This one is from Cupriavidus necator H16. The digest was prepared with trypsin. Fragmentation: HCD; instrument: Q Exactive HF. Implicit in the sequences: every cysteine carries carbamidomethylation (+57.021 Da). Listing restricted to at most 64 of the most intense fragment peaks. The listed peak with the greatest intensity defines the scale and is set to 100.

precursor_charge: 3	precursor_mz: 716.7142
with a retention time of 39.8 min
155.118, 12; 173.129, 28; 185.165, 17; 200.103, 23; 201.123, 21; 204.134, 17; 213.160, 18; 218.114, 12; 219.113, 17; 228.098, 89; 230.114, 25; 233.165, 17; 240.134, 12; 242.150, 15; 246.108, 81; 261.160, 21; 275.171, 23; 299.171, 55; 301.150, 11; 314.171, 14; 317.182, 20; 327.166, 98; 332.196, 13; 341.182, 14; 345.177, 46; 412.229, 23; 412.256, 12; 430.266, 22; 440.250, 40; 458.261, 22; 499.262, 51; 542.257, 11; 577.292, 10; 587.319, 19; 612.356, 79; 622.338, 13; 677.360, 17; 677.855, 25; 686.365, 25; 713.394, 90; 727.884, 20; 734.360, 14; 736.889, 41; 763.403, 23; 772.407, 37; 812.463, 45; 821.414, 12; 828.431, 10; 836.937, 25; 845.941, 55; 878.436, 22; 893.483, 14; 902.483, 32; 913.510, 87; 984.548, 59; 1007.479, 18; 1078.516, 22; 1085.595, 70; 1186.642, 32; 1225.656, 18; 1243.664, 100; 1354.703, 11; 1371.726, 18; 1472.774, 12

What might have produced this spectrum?
SGTVLFATQGTTATVTLSHAGK
Match probability: 99%
Other candidates: nothing close

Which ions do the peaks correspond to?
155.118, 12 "n/a"; 173.129, 28 "internal TV-CO"; 185.165, 17 "internal VL-CO"; 200.103, 23 "n/a"; 201.123, 21 "internal TV"; 204.134, 17 "y2+"; 213.160, 18 "internal VL"; 218.114, 12 "a3+"; 219.113, 17 "internal FA"; 228.098, 89 "b3-H2O+"; 230.114, 25 "internal TQ"; 233.165, 17 "internal LF-CO"; 240.134, 12 "n/a"; 242.150, 15 "n/a"; 246.108, 81 "b3+"; 261.160, 21 "internal LF"; 275.171, 23 "y3+"; 299.171, 55 "n/a"; 301.150, 11 "internal ATQ"; 314.171, 14 "n/a"; 317.182, 20 "a4+"; 327.166, 98 "b4-H2O+"; 332.196, 13 "internal LFA"; 341.182, 14 "n/a"; 345.177, 46 "b4+"; 412.229, 23 "y4+"; 412.256, 12 "n/a"; 430.266, 22 "a5+"; 440.250, 40 "b5-H2O+"; 458.261, 22 "b5+"; 499.262, 51 "y5+"; 542.257, 11 "n/a"; 577.292, 10 "n/a"; 587.319, 19 "b6-H2O+"; 612.356, 79 "n/a"; 622.338, 13 "y13++"; 677.360, 17 "y14-H2O++"; 677.855, 25 "y14-NH3++"; 686.365, 25 "y14++"; 713.394, 90 "y7+"; 727.884, 20 "y15-H2O++"; 734.360, 14 "n/a"; 736.889, 41 "y15++"; 763.403, 23 "y16-H2O++"; 772.407, 37 "y16++"; 812.463, 45 "y8+"; 821.414, 12 "n/a"; 828.431, 10 "n/a"; 836.937, 25 "y17-H2O++"; 845.941, 55 "y17++"; 878.436, 22 "n/a"; 893.483, 14 "y18-H2O++"; 902.483, 32 "y18++"; 913.510, 87 "y9+"; 984.548, 59 "y10+"; 1007.479, 18 "n/a"; 1078.516, 22 "n/a"; 1085.595, 70 "y11+"; 1186.642, 32 "y12+"; 1225.656, 18 "y13-H2O+"; 1243.664, 100 "y13+"; 1354.703, 11 "y14-NH3+"; 1371.726, 18 "y14+"; 1472.774, 12 "y15+"

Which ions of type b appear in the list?
b3, b4 and b5.